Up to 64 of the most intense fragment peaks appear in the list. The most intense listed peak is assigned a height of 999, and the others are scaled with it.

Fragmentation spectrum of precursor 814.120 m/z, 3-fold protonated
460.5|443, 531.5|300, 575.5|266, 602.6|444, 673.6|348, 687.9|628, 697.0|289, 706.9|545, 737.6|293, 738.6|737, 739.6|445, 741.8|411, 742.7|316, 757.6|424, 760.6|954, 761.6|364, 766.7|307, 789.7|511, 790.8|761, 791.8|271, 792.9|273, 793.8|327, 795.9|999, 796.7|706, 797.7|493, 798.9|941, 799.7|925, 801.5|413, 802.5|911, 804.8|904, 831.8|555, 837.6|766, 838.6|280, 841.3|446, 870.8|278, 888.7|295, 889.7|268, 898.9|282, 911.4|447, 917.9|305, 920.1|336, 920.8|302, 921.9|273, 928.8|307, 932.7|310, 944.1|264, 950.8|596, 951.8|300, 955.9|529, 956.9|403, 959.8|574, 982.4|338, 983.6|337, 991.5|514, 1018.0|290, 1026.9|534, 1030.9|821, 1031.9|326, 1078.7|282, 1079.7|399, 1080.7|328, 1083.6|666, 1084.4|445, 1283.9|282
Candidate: ALKPEQVTELTSLAQASAAAALTR - 90%
Modifications: none
Monoisotopic mass: 2439.3333 Da
Order taken from the database: A1-V7, T8-L13, L22-R24
Ions assigned:
460.5|443 [y4], 531.5|300 [y5], 575.5|266 [?], 602.6|444 [y6], 673.6|348 [y7], 687.9|628 [?], 697.0|289 [?], 706.9|545 [?], 737.6|293 [?], 738.6|737 [?], 739.6|445 [?], 741.8|411 [b14^2+], 742.7|316 [?], 757.6|424 [?], 760.6|954 [y8], 761.6|364 [y8 isotope], 766.7|307 [b7], 789.7|511 [?], 790.8|761 [?], 791.8|271 [?], 792.9|273 [?], 793.8|327 [?], 795.9|999 [?], 796.7|706 [?], 797.7|493 [?], 798.9|941 [?], 799.7|925 [?], 801.5|413 [?], 802.5|911 [?], 804.8|904 [?], 831.8|555 [y9], 837.6|766 [?], 838.6|280 [?], 841.3|446 [b16^2+], 870.8|278 [?], 888.7|295 [?], 889.7|268 [?], 898.9|282 [?], 911.4|447 [?], 917.9|305 [?], 920.1|336 [b18^2+], 920.8|302 [?], 921.9|273 [?], 928.8|307 [?], 932.7|310 [?], 944.1|264 [?], 950.8|596 [?], 951.8|300 [?], 955.9|529 [b19^2+], 956.9|403 [?], 959.8|574 [y10], 982.4|338 [?], 983.6|337 [?], 991.5|514 [b20^2+], 1018.0|290 [b21-18^2+], 1026.9|534 [b21^2+], 1030.9|821 [y11], 1031.9|326 [y11 isotope], 1078.7|282 [?], 1079.7|399 [?], 1080.7|328 [?], 1083.6|666 [?], 1084.4|445 [?], 1283.9|282 [?]

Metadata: Derived from Selaginella moellendorffii. Recorded for this sample: run type: fraction series; material: green tissue; extract: native protein extract, size exclusion chromatography; fraction: SEC fraction 23. The protease here was trypsin. Data acquired on Orbitrap Fusion Lumos. MS2 resolution: low (0.5 m/z tolerance).